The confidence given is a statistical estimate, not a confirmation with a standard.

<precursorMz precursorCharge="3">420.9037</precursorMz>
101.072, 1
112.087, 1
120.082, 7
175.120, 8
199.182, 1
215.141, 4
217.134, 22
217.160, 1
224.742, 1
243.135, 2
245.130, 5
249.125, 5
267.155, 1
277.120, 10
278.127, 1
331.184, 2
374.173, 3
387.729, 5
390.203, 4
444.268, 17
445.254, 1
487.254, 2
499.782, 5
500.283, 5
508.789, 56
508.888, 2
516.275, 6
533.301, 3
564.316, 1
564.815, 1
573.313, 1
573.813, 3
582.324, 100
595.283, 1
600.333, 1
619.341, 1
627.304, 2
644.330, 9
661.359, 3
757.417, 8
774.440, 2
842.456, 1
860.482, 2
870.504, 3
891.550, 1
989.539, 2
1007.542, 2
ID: PFEIIQAMRR
Match probability: 0.99
Modified residues: none | Precursor error: +6.7 ppm | Explained intensity: 93% | Bonds covered: 7 of 9 | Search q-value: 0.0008 | Neutral mass: 1259.689 Da | Peptide ends: one end was not made by the enzyme
Annotation: 101.072 is Q immonium, 112.087 is R-NH3 immonium, 120.082 is F immonium, 175.120 is y1, 215.141 is internal-EI-CO, 217.134 is a2, 243.135 is internal-EI, 245.130 is b2, 249.125 is internal-FE-CO, 267.155 is y4(2+), 277.120 is internal-FE, 331.184 is y5(2+), 374.173 is b3, 387.729 is y6(2+), 390.203 is internal-FEI, 444.268 is y7(2+), 487.254 is b4, 499.782 is y8-H2O(2+), 500.283 is y8-H2O(2+) M+1, 508.789 is y8(2+), 516.275 is y4-NH3, 533.301 is y4, 573.313 is y9-H2O(2+), 573.813 is y9-NH3(2+), 582.324 is y9(2+), 644.330 is y5-NH3, 661.359 is y5, 757.417 is y6-NH3, 774.440 is y6, 870.504 is y7-NH3

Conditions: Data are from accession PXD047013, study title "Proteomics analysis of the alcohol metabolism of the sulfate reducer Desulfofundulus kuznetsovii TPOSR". Organism(s): Desulfofundulus sp. TPOSR. The sample: strain: TPOSR (DSM 110707); genome: GCF_011393055.1; material: cells; treatment: lactate (20 mM) as electron donor; time: mid-exponential phase. Proteins were subjected to digestion with trypsin. MS instrument: Orbitrap Exploris 480 | fragmentation: HCD.